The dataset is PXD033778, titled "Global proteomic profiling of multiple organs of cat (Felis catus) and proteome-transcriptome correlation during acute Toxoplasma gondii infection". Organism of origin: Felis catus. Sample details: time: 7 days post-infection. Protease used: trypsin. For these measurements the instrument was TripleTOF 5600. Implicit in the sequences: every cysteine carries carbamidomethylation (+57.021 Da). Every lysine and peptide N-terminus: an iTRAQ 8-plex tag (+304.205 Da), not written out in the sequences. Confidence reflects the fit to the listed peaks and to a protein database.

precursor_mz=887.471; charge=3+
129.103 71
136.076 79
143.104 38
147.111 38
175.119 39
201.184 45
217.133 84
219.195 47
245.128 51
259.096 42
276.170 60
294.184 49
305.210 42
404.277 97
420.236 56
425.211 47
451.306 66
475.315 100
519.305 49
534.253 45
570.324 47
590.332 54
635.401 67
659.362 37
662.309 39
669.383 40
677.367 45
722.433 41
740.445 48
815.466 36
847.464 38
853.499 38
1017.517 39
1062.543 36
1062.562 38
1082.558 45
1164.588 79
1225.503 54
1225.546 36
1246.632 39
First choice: VAPADGFSDLAMQVMTSPSK 90%
Backbone bonds with an ion: 6 of 19
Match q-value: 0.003
Protein match: Golgi apparatus protein 1 (GLG1, A0ABI7W0W0)
Taxon: Felis catus
Measured neutral mass: 2659.391 Da
Peak assignments:
- whole tag, 305.210
- b(1), 404.277
- b(2), 475.315
- y(3), 635.401
- y(4), 722.433
- b(6), 815.466
- b(9), 1164.588